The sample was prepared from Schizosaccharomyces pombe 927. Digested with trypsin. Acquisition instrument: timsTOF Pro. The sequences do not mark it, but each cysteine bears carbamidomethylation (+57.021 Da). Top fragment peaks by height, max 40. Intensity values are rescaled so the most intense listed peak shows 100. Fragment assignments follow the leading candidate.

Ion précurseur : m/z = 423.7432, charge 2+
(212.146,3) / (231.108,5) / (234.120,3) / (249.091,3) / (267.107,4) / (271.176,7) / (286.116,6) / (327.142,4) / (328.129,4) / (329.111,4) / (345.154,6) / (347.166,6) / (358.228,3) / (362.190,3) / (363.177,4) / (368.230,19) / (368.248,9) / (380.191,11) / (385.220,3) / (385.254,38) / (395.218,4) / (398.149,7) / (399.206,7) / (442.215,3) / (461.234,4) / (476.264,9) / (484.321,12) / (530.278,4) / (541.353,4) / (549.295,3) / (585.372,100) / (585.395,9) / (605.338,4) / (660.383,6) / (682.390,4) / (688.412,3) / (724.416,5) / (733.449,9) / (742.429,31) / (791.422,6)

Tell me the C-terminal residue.
Residue: arginine (R).

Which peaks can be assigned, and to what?
585.372 y5, 385.254 y3, 368.230 y3-NH3, 484.321 y4, 271.176 y2-NH3, 345.154 b3-H2O, 234.120 a2

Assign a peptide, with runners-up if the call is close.
NFTVPIR
Certainty: very strong